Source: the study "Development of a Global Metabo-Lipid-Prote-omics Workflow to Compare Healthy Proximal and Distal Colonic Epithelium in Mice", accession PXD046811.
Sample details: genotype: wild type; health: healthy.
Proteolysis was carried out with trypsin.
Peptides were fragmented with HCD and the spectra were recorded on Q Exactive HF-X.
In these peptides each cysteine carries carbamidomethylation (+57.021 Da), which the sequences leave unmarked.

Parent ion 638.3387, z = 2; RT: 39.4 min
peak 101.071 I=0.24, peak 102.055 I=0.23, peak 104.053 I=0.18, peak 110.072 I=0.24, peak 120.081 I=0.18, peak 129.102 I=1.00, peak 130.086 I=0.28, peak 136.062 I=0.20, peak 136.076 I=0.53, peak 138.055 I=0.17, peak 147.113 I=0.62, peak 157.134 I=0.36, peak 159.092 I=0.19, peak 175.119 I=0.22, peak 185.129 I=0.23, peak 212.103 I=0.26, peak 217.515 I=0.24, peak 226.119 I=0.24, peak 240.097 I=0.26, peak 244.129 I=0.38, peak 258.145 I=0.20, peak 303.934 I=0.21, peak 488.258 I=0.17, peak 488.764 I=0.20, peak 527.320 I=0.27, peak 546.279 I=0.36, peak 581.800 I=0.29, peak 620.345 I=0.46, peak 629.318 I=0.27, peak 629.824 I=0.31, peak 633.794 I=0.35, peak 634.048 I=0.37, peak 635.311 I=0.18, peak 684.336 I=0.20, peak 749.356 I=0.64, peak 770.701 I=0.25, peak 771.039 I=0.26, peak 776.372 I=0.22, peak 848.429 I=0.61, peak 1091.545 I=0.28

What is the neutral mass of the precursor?
1274.663 Da, where the mass equals 2 times (m/z − 1.00728).

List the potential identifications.
LADKVNSSWQK
Confidence: firm
Could also be: none

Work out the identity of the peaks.
Q immonium 101.071 | y1-H2O 129.102 | y1-NH3 130.086 | y1 147.113 | a2 157.134 | W immonium 159.092 | b2 185.129 | int. DK 244.129 | y2-NH3 258.145 | y8++ 488.764 | b5 527.320 | y9++ 546.279 | y10++ 581.800 | p-NH3++ 629.824 | y5 635.311 | y6 749.356 | y7 848.429 | y9 1091.545

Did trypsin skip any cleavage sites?
The sequence shows 1: after K4.

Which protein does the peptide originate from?
Pyridoxal phosphate homeostasis protein (Plpbp, Q9Z2Y8), residues 122 to 132.

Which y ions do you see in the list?
y1, y5, y6, y7, y8, y9 and y10.

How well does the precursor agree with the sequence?
The calculated m/z equals 638.3382; accordingly, the error equals +0.7 ppm.